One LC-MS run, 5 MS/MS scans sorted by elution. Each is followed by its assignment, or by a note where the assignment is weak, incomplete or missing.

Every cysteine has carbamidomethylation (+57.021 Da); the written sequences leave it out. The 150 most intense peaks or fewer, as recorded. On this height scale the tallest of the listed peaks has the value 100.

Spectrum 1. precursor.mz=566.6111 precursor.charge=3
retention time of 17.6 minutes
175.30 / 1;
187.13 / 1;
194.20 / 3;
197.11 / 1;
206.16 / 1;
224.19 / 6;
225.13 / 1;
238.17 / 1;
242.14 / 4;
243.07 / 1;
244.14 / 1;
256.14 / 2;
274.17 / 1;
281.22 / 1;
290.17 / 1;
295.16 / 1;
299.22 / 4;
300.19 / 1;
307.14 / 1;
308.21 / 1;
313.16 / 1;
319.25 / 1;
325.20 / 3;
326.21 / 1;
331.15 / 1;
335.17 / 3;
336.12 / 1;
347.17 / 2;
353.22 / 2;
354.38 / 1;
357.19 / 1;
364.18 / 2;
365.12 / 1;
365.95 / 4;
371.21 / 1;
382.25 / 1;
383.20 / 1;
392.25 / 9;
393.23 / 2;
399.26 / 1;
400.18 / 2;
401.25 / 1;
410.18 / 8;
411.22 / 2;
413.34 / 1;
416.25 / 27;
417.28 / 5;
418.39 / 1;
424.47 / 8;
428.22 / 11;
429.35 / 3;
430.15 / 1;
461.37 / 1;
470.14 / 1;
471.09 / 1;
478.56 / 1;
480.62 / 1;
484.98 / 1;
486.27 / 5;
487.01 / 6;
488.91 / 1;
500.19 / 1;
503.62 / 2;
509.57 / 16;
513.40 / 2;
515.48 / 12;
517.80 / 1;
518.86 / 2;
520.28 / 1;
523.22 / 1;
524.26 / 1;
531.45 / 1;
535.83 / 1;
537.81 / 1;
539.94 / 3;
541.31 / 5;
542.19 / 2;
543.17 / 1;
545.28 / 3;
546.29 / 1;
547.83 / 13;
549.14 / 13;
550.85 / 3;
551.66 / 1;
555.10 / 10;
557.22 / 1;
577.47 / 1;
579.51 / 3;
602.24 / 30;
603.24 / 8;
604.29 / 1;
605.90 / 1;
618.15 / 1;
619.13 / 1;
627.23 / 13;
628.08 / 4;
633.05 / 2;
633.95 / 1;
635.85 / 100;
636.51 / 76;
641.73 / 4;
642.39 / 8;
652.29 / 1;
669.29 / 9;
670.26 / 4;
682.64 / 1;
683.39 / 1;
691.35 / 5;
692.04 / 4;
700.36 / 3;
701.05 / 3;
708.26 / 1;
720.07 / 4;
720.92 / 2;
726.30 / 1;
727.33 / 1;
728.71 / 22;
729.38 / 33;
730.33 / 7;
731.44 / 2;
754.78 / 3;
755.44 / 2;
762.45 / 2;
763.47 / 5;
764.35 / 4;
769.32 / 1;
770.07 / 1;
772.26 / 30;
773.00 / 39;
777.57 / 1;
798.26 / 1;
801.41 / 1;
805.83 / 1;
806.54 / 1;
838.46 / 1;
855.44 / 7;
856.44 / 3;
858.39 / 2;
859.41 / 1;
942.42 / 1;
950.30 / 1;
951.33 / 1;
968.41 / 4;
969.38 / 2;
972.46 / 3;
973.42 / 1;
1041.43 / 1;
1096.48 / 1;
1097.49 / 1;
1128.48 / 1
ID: GPSGEP(ox)GKNGAKGEP(ox)GAR - likely, 75%; or something unlisted - long shot, 25%
Assigned peaks:
* 224.19 = b(3)-H2O
* 242.14 = b(3)
* 299.22 = b(4)
* 410.18 = b(5)-H2O
* 411.22 = b(5)-H2O M+1
* 416.25 = y(4)
* 417.28 = y(4) M+1
* 428.22 = b(5)
* 429.35 = b(5) M+1
* 515.48 = y(16)³⁺
* 541.31 = b(6)
* 542.19 = b(6) M+1
* 545.28 = y(5)
* 547.83 = y(17)³⁺
* 549.14 = b(12)²⁺
* 550.85 = y(11)²⁺
* 579.51 = y(12)²⁺
* 602.24 = y(6)
* 603.24 = y(6) M+1
* 627.23 = y(13)-H2O²⁺ or y(13)-NH3²⁺
* 635.85 = y(13)²⁺
* 700.36 = y(14)²⁺
* 728.71 = y(15)²⁺
* 772.26 = y(16)²⁺
* 858.39 = y(9)
* 859.41 = y(9) M+1
* 968.41 = b(11)
* 969.38 = b(11) M+1
* 972.46 = y(10)
* 973.42 = y(10) M+1

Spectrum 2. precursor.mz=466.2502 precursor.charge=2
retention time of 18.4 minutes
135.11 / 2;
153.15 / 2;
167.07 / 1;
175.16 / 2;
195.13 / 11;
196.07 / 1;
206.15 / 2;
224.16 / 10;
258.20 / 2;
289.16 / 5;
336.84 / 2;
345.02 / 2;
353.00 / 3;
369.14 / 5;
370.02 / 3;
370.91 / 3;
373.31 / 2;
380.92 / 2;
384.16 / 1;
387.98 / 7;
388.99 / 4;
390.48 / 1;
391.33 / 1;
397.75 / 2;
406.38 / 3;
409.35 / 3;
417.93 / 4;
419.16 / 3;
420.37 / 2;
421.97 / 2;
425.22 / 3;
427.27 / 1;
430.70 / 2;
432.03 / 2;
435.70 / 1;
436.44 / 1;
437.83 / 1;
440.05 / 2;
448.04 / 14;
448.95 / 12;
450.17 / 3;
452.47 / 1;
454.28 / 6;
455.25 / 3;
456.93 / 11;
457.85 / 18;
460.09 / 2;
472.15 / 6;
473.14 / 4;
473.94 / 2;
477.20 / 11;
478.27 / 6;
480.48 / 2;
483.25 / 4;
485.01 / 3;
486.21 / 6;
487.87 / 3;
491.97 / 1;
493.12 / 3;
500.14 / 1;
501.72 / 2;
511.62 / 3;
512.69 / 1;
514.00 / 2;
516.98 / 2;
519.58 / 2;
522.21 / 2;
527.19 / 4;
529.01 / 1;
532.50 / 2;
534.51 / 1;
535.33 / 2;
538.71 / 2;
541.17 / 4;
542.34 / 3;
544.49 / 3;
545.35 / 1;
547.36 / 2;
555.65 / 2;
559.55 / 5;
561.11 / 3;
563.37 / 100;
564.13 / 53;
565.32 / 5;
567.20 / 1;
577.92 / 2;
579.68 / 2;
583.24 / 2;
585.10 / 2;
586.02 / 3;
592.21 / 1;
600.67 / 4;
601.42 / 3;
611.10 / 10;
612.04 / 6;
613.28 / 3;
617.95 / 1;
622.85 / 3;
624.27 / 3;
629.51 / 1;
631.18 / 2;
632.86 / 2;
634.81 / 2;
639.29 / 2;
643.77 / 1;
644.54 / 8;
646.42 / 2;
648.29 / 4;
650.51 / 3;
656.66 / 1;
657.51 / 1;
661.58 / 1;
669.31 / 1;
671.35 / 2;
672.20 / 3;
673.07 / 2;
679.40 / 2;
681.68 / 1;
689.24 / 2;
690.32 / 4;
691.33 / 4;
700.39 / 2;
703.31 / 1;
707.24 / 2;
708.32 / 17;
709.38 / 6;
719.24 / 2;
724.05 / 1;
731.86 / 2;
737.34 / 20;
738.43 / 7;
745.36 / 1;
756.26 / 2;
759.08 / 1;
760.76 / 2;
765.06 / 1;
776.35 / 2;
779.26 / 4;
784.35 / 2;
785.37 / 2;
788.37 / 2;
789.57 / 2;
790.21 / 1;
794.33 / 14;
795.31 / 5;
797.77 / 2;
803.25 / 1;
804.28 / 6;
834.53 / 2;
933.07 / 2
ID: HGPVSTEAK(+6) - near certain, 99%
Assigned peaks:
* 153.15 = y(1)
* 195.13 = b(2)
* 206.15 = y(2)-H2O
* 224.16 = y(2)
* 454.28 = y(4)
* 478.27 = b(5)
* 690.32 = b(7)-H2O
* 708.32 = b(7)
* 709.38 = b(7) M+1
* 737.34 = y(7)
* 738.43 = y(7) M+1
* 794.33 = y(8)
* 795.31 = y(8) M+1

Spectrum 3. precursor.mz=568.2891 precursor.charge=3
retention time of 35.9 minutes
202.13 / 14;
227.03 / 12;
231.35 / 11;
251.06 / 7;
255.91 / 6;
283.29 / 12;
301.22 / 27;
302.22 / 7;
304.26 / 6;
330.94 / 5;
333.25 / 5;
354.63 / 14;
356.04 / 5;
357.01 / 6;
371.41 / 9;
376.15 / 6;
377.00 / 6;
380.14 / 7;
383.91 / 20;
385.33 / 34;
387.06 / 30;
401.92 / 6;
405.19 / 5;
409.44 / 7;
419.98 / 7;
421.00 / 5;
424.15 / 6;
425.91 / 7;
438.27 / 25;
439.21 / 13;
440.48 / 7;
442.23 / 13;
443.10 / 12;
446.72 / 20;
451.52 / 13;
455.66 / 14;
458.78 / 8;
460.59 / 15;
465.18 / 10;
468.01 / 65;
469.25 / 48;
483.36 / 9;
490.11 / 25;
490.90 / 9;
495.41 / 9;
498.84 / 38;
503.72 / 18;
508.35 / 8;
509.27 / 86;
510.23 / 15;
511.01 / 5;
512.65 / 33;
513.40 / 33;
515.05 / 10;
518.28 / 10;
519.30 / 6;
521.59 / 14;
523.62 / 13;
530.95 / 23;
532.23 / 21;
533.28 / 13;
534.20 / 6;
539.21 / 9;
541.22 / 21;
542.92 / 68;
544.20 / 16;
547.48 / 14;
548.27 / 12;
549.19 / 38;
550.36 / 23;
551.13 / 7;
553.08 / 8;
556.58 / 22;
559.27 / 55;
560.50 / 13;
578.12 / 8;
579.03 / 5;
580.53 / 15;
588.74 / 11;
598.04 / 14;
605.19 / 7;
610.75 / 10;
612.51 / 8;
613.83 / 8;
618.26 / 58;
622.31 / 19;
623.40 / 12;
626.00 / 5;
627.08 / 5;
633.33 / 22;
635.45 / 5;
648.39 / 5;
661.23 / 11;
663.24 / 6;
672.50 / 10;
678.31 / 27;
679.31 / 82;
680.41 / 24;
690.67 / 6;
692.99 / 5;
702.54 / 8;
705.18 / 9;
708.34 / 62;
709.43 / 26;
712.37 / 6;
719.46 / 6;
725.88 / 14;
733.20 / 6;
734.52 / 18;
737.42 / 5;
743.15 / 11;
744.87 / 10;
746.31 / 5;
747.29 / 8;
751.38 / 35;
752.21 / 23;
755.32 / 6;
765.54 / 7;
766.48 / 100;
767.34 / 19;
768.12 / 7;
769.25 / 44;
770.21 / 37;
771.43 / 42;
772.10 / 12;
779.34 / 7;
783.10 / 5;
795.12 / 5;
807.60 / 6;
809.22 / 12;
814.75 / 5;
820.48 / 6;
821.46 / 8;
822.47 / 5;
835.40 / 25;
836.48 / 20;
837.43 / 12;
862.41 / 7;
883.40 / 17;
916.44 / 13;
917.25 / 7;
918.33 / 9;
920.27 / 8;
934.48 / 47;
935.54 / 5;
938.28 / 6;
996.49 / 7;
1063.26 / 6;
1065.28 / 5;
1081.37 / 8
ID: SNM(ox)GHPEPASGLAALTK(+6) - very likely, 85%; or SNMGHP(ox)EPASGLAALTK(+6) - long shot, 10%
Assigned peaks (first sequence):
* 383.91 = y(8)²⁺
* 385.33 = b(7)²⁺
* 438.27 = y(4)
* 468.01 = y(10)²⁺
* 509.27 = y(5)
* 510.23 = y(5) M+1
* 512.65 = b(10)²⁺
* 532.23 = y(11)²⁺ or b(11)-H2O²⁺
* 541.22 = b(11)²⁺
* 622.31 = y(6)
* 633.33 = b(13)²⁺
* 679.31 = y(7)
* 680.41 = y(7) M+1
* 751.38 = y(15)²⁺
* 766.48 = y(8)
* 767.34 = y(8) M+1
* 769.25 = b(7)
* 934.48 = y(10)
* 935.54 = y(10) M+1
* 1081.37 = b(11)

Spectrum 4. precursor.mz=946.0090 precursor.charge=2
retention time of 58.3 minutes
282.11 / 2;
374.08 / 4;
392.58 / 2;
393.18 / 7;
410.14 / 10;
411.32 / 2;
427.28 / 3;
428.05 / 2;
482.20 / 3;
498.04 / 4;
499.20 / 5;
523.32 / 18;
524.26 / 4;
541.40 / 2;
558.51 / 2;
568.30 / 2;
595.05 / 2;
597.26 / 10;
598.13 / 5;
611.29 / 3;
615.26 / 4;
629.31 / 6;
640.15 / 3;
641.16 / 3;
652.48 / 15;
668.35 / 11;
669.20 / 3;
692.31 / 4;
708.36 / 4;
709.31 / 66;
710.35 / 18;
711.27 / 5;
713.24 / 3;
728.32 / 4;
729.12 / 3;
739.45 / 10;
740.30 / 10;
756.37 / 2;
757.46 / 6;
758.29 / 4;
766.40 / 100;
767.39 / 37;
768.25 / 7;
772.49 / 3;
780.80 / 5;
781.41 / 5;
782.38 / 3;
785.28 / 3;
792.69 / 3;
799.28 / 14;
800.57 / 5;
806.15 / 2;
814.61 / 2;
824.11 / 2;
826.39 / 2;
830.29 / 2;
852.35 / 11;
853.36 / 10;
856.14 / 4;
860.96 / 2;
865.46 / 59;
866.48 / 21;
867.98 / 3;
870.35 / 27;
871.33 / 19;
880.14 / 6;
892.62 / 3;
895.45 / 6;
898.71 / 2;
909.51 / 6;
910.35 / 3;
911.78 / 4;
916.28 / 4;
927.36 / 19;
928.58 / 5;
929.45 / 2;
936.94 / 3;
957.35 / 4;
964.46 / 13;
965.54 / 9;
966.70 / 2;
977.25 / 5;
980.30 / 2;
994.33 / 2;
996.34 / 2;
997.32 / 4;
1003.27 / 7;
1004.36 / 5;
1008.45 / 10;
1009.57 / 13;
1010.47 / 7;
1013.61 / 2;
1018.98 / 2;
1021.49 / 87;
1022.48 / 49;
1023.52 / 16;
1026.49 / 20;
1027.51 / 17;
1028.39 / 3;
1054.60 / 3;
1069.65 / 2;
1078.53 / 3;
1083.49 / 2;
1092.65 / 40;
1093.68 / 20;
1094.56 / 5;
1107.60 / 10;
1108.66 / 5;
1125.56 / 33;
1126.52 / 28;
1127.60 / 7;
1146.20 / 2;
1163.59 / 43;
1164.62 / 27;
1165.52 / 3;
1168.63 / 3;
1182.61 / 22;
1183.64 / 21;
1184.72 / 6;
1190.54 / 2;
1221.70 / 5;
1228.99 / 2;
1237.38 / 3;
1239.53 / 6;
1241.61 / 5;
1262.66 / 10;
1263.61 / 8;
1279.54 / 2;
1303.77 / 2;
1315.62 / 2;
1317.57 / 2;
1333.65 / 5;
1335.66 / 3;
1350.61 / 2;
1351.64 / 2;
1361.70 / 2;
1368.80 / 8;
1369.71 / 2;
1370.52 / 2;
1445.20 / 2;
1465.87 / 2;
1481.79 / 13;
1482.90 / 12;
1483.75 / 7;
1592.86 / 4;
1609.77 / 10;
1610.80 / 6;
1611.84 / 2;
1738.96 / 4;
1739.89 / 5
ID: LSVEEAVAAGVVGGEIQEK(+6) - near certain, 99%
Assigned peaks:
* 393.18 = y(3)-NH3
* 410.14 = y(3)
* 523.32 = y(4)
* 524.26 = y(4) M+1
* 611.29 = b(6)-H2O
* 629.31 = b(6)
* 652.48 = y(5)
* 692.31 = y(6)-NH3
* 709.31 = y(6)
* 728.32 = b(7)
* 766.40 = y(7)
* 767.39 = y(7) M+1
* 781.41 = b(8)-H2O
* 799.28 = b(8)
* 852.35 = b(9)-H2O
* 865.46 = y(8)
* 866.48 = y(8) M+1
* 870.35 = b(9)
* 871.33 = b(9) M+1
* 909.51 = b(10)-H2O
* 910.35 = b(10)-H2O M+1
* 927.36 = b(10)
* 964.46 = y(9)
* 965.54 = y(9) M+1
* 1008.45 = b(11)-H2O
* 1021.49 = y(10)
* 1022.48 = y(10) M+1
* 1026.49 = b(11)
* 1092.65 = y(11)
* 1093.68 = y(11) M+1
* 1107.60 = b(12)-H2O
* 1108.66 = b(12)-H2O M+1
* 1125.56 = b(12)
* 1126.52 = b(12) M+1
* 1163.59 = y(12)
* 1182.61 = b(13)
* 1221.70 = b(14)-H2O
* 1239.53 = b(14)
* 1262.66 = y(13)
* 1263.61 = y(13) M+1
* 1333.65 = y(14)
* 1350.61 = b(15)-H2O
* 1368.80 = b(15)
* 1369.71 = b(15) M+1
* 1481.79 = b(16)
* 1482.90 = b(16) M+1
* 1592.86 = b(17)-NH3
* 1609.77 = b(17)
* 1610.80 = b(17) M+1
* 1738.96 = b(18)
* 1739.89 = b(18) M+1

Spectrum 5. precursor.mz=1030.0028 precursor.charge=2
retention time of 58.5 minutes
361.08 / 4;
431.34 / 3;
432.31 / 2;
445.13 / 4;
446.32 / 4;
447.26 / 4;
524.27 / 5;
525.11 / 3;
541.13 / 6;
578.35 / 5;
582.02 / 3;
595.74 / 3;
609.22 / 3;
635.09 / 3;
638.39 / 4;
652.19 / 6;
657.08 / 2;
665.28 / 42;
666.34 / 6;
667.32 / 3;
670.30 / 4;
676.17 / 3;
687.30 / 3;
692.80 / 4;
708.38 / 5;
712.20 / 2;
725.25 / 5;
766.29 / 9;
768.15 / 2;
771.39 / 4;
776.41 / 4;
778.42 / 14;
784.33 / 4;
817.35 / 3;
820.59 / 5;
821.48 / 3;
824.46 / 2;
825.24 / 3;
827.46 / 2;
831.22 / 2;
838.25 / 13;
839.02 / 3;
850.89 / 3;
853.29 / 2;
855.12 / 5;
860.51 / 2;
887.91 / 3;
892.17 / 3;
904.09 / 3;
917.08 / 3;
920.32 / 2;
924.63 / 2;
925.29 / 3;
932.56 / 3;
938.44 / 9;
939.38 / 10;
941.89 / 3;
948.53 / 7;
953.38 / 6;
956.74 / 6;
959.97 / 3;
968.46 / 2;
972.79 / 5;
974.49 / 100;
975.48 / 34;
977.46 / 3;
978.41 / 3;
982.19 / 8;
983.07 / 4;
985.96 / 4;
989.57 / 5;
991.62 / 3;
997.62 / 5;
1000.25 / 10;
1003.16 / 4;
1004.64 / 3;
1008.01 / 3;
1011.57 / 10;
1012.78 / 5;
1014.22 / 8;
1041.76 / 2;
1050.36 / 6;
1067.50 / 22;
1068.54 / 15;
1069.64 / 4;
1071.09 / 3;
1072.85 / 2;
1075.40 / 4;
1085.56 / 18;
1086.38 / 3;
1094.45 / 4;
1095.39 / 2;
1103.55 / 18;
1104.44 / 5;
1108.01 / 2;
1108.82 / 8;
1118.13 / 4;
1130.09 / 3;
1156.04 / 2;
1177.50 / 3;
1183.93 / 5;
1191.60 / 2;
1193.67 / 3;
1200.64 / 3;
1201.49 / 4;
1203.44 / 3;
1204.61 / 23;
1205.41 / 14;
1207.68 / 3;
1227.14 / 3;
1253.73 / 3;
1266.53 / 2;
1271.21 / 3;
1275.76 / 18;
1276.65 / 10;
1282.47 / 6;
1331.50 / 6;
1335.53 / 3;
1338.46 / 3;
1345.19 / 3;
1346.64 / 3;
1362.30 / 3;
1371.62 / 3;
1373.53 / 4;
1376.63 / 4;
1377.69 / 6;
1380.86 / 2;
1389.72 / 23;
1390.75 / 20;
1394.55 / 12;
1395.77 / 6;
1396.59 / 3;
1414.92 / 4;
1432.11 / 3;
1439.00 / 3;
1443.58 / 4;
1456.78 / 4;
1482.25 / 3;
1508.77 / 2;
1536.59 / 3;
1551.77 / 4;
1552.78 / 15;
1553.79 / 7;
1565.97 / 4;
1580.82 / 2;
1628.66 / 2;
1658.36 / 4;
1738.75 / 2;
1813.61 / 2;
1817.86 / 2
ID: LETYYNATEPVISFYDK(+6) - near certain, 99%
Assigned peaks:
* 431.34 = y(3)
* 578.35 = y(4)
* 665.28 = y(5)
* 666.34 = y(5) M+1
* 670.30 = b(5)
* 766.29 = b(6)-H2O
* 778.42 = y(6)
* 784.33 = b(6)
* 827.46 = a(7)
* 838.25 = b(7)-NH3
* 938.44 = b(8)-H2O
* 939.38 = b(8)-NH3
* 974.49 = y(8)
* 975.48 = y(8) M+1
* 1067.50 = b(9)-H2O
* 1068.54 = b(9)-H2O M+1
* 1085.56 = b(9) or y(9)-H2O
* 1103.55 = y(9)
* 1104.44 = y(9) M+1
* 1204.61 = y(10)
* 1275.76 = y(11)
* 1276.65 = y(11) M+1
* 1376.63 = b(12)-H2O
* 1377.69 = b(12)-NH3
* 1389.72 = y(12)
* 1390.75 = y(12) M+1
* 1394.55 = b(12)
* 1552.78 = y(13)
* 1553.79 = y(13) M+1

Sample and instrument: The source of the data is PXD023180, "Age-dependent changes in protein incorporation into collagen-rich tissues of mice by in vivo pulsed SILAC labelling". The sample comes from Mus musculus. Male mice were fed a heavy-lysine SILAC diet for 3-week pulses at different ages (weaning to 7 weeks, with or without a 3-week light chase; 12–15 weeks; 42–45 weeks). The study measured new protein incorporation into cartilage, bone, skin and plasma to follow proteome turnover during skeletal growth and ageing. Bone/cartilage: DTT/IAA, 4 M GuHCl, trypsin; plasma and cryomilled skin: urea/SDS extraction, methanol/chloroform precipitation, trypsin; C18 SPE. Nano-LC (50 cm EASY-Spray, 60 min gradient) on Orbitrap Fusion Lumos or Q Exactive HF. Experimental condition: treatment: pulsed SILAC heavy lysine diet. Cleavage enzyme: trypsin. Acquired with CID fragmentation. Fragments were measured at unit resolution, so match them within 0.5 m/z.